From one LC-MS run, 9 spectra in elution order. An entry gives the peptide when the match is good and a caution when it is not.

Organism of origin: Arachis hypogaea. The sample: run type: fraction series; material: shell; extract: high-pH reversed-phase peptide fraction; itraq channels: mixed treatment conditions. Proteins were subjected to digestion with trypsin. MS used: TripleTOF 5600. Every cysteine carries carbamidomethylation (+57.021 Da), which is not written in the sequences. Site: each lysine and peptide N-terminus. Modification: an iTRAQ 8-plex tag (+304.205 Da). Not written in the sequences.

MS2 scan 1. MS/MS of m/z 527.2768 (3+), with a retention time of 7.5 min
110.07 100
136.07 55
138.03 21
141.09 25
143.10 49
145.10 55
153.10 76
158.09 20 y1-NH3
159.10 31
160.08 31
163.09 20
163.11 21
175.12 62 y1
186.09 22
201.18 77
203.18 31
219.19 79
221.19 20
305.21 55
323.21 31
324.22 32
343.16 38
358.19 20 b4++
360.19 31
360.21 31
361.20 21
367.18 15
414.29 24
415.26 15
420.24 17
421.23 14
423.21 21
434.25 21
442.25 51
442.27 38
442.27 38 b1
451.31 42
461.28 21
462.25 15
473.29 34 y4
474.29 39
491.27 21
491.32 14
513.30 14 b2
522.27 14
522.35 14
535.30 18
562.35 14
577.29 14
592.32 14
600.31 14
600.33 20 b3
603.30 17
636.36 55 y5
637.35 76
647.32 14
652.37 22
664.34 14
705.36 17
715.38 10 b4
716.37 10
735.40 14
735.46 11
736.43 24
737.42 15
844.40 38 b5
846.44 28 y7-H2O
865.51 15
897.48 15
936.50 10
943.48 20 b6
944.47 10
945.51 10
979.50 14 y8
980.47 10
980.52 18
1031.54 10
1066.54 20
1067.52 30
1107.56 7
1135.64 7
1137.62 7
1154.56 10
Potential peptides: {"HASDEVYLGQR as its M+1 isotope": "40%", "HASDEVYLGER": "25%"}
Another sequence also explains some of the peaks.
Precursor neutral mass: 1578.809 Da (M+1 peak)

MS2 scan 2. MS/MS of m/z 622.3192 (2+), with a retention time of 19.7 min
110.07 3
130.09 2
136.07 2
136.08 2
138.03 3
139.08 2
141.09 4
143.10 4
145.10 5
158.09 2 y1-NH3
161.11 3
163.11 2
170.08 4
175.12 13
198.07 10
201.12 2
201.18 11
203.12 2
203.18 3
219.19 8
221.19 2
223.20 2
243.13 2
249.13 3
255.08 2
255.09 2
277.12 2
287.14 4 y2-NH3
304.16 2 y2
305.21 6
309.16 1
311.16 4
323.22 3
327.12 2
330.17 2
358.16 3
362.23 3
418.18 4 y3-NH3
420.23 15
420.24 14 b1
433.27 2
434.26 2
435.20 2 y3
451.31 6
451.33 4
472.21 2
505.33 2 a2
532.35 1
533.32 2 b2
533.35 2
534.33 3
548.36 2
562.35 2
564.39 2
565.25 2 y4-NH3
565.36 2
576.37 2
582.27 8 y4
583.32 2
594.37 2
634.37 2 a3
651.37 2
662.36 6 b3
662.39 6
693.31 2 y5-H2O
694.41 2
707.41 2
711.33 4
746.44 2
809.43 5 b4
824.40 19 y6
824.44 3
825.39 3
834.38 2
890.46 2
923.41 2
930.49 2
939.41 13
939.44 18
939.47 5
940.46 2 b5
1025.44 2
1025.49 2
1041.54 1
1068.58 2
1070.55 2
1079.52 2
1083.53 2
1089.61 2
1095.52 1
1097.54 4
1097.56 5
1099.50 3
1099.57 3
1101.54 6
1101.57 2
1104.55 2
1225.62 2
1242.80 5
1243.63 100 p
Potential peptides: {"DIEFMER": "95%"}
Formula: C47[13C]7H86N13[15N]O17S
Mass error: +1.4 ppm
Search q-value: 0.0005
Precursor neutral mass: 1242.624 Da

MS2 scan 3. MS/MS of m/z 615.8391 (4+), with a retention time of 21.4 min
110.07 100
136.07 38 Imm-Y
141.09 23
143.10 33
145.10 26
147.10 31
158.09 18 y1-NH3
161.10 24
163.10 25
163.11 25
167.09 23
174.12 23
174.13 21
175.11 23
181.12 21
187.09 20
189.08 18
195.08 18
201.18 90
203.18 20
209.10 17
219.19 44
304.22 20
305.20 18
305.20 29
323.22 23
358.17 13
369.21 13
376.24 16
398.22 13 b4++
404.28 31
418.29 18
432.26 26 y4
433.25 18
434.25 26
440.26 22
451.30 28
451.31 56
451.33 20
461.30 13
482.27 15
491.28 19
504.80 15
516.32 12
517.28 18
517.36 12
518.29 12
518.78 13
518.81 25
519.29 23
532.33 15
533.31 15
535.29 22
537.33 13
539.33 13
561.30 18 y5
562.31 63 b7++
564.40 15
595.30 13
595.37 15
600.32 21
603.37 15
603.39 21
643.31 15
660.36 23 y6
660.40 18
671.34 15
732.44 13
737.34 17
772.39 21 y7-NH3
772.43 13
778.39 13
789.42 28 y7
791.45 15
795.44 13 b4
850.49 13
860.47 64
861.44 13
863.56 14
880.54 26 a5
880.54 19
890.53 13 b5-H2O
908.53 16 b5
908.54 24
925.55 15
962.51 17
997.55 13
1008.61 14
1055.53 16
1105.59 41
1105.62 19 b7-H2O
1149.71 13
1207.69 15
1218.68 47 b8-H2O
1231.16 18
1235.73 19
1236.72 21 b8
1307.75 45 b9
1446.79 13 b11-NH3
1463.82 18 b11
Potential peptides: {"RGYNIQSLAVGHAEVEGLSR": "99%"}
Formula: C99[13C]7H174N33[15N]O33
Mass error: +3.5 ppm
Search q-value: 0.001
Precursor neutral mass: 2459.327 Da

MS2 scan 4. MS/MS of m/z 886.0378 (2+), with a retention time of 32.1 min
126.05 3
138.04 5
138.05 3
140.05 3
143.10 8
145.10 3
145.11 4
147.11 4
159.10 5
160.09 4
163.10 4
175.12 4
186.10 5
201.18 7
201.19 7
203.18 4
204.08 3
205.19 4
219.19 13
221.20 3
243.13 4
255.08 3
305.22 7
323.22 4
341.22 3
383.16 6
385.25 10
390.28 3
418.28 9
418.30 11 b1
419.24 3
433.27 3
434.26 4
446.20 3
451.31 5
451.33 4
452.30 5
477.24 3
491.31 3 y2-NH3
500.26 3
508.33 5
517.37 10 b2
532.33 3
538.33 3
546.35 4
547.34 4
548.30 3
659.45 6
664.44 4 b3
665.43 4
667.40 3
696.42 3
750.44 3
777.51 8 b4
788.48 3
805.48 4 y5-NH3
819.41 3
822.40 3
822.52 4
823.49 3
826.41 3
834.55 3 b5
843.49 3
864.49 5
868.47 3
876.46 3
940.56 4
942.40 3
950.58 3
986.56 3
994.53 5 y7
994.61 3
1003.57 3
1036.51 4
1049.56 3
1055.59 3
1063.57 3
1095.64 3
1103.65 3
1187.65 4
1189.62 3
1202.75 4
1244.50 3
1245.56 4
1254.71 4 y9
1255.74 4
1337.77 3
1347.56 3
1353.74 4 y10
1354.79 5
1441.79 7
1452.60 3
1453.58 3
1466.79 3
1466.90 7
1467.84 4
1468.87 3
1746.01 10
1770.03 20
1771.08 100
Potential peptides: {"LVFLGDQSVGK": "90%"}
Formula: C67[13C]14H135N19[15N]2O22
Mass error: +6.2 ppm
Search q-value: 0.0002
Precursor neutral mass: 1770.061 Da

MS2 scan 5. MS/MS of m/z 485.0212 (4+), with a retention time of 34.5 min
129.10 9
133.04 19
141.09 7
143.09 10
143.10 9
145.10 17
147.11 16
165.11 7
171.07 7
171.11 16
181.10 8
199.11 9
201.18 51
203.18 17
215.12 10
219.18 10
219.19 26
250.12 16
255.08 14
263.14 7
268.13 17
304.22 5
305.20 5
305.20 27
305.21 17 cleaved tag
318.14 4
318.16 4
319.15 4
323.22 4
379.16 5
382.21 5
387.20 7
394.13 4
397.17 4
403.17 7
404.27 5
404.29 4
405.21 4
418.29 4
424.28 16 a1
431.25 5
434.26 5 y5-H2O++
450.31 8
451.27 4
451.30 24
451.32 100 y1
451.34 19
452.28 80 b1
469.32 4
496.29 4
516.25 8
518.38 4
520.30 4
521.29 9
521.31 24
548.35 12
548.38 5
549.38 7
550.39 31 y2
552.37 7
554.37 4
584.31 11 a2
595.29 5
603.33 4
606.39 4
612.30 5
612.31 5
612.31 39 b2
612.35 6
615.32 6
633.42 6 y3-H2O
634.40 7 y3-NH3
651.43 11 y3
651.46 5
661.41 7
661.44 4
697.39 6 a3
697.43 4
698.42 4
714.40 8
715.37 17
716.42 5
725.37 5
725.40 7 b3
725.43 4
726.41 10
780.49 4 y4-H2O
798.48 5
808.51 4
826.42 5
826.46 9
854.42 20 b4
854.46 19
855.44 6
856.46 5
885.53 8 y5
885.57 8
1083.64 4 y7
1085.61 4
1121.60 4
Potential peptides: {"FCLEPTSFTVK": "99%"}
Formula: C75[13C]14H141N19[15N]2O24S
Mass error: -1.7 ppm
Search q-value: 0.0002
Precursor neutral mass: 1936.056 Da

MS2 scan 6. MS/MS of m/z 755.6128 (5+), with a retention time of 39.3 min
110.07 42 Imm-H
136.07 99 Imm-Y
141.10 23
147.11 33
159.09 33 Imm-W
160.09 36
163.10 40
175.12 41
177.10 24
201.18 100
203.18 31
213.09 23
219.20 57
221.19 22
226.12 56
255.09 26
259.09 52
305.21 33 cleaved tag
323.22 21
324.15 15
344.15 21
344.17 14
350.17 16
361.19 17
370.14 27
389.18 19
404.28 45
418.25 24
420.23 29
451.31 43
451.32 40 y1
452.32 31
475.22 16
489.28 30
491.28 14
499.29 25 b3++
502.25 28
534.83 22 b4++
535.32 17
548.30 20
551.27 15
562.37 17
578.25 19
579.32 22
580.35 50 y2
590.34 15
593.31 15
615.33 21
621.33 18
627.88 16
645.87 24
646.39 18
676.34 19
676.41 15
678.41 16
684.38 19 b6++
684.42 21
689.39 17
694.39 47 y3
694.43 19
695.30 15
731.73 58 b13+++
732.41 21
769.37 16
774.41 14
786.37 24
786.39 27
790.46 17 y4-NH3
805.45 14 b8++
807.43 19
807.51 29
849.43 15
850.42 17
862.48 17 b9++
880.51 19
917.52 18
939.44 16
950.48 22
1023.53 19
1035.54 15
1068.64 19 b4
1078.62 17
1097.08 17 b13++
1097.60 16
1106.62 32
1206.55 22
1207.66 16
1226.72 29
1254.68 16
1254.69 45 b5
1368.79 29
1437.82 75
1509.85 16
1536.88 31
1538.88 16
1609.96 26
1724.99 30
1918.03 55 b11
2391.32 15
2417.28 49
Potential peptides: {"KMEAWLIENHGFQPQYAVSELNEK": "90%"}
Formula: C150[13C]21H265N42[15N]3O48S
Mass error: +6.9 ppm
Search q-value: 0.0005
Precursor neutral mass: 3773.028 Da

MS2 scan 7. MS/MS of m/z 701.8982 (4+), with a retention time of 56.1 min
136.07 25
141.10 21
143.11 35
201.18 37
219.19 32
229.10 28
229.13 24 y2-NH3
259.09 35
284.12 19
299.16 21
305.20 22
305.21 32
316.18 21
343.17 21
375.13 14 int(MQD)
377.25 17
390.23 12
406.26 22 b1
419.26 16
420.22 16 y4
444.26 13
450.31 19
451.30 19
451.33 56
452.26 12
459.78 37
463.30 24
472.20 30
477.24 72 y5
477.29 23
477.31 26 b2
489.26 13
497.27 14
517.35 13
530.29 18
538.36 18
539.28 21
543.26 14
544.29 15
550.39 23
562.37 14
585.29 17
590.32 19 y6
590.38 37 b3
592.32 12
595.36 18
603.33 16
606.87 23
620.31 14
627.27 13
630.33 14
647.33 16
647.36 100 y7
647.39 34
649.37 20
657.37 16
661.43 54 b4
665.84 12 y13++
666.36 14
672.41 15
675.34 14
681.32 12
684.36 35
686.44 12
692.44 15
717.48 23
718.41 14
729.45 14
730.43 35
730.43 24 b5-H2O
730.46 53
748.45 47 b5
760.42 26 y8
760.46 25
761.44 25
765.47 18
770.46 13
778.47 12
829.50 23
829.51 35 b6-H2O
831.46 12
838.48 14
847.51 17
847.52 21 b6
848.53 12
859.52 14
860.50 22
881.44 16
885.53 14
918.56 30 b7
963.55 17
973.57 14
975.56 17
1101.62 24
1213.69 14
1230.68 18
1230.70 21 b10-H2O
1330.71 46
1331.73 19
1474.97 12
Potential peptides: {"TALASVAQTTIIPMQDVLGLGSSAR": "99%"}
Formula: C114[13C]7H210N33[15N]O39S
Mass error: +7.7 ppm
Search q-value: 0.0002
Precursor neutral mass: 2803.564 Da

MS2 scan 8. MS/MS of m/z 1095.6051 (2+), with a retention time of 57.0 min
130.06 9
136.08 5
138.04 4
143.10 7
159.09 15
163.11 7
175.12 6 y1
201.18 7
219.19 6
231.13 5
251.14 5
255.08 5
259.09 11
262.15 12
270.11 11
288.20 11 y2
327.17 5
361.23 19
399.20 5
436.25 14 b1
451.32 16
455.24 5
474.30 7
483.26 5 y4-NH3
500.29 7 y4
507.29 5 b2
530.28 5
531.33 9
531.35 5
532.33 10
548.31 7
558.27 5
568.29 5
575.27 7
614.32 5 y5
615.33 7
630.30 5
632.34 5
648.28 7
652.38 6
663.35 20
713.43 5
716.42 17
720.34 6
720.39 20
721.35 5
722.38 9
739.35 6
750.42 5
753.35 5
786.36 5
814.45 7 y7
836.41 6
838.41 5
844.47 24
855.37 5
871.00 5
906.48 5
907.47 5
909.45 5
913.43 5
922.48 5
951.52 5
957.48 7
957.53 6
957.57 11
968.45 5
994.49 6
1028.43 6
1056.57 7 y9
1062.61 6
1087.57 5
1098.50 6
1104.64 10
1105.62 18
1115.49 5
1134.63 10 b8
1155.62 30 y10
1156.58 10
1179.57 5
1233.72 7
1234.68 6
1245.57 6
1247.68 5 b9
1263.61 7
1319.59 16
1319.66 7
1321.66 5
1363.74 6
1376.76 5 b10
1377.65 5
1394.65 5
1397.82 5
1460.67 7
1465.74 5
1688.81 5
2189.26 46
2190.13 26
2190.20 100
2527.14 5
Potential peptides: {"MASAEQLVLELSNPDLR": "90%"}
Formula: C87[13C]7H160N25[15N]O31S
Mass error: +13.1 ppm
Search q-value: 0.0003
Precursor neutral mass: 2189.196 Da

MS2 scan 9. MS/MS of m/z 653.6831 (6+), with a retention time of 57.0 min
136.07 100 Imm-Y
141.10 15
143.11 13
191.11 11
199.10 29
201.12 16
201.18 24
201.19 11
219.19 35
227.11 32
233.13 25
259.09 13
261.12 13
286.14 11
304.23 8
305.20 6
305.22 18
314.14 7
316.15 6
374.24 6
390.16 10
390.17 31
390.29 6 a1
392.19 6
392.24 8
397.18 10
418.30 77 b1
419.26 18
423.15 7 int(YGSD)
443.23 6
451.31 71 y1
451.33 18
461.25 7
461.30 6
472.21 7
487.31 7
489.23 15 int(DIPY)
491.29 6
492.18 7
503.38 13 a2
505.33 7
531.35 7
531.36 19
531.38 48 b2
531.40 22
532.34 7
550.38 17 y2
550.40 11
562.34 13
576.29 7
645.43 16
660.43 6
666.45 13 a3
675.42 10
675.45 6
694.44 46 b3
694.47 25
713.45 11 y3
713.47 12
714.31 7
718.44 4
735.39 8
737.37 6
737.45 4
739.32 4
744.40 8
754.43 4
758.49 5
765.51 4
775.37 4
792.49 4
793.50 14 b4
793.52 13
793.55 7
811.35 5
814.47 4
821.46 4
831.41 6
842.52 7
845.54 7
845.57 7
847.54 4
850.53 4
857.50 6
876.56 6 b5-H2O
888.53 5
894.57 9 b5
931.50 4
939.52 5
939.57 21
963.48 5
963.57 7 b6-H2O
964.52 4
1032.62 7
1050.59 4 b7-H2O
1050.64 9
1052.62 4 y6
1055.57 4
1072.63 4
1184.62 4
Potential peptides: {"LLYVTSSYGSDIPYEVSSSVELNGLPEYVK": "90%"}
Formula: C165[13C]14H278N38[15N]2O57
Mass error: +1.4 ppm
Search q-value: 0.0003
Precursor neutral mass: 3916.055 Da